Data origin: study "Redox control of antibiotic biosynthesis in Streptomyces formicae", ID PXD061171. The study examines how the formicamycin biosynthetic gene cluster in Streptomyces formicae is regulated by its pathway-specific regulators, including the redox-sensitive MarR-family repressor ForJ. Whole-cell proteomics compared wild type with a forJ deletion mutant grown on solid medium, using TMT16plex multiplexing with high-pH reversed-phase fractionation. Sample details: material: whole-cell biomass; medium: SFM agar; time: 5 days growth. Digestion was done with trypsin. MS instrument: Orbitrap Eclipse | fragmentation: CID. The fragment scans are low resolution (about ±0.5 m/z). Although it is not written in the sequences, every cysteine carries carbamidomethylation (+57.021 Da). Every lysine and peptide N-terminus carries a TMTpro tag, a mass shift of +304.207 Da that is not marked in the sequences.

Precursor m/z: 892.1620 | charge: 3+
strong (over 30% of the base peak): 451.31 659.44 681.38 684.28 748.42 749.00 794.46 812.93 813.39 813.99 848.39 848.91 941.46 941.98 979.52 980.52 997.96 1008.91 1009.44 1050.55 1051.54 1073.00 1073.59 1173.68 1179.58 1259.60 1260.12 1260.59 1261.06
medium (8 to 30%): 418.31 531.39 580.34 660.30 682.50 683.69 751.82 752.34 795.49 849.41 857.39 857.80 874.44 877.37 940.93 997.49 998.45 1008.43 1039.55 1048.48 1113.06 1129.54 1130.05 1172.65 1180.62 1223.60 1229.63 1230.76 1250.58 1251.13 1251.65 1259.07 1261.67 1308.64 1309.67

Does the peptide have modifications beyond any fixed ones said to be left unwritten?
No modifications to list.

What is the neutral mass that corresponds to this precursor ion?
With 1.00728 as the proton mass, (m/z − 1.00728) × 3 = 2673.464 Da.

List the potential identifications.
LIGAPPGYVGHEEAGQLTEK
Confidence: 99%
Lower-ranked matches: none found

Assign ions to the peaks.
{"451.31": "y1+", "580.34": "y2+", "681.38": "y3+", "794.46": "y4+", "979.52": "y6+", "1050.55": "y7+", "1179.58": "y8+", "1308.64": "y9+", "751.82": "y11++", "1008.91": "y16++", "1073.00": "y18++", "1129.54": "y19++", "418.31": "b1+", "531.39": "b2+", "659.44": "b4+", "1073.59": "b8+", "1172.65": "b9+", "1229.63": "b10+", "684.28": "b11++", "748.42": "b12++", "813.39": "b13++", "848.91": "b14++", "877.37": "b15++", "941.46": "b16++", "997.96": "b17++", "1048.48": "b18++", "1113.06": "b19++", "1039.55": "b18-NH3++ or b18-H2O++", "660.30": "b4+ isotope", "682.50": "y3+ isotope", "795.49": "y4+ isotope", "980.52": "y6+ isotope", "1051.54": "y7+ isotope", "1180.62": "y8+ isotope", "1309.67": "y9+ isotope"}

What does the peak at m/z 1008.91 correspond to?
Ion y16++ is the peak at m/z 1008.91: the last 16 residues (PPGYVGHEEAGQLTEK), charge 2+.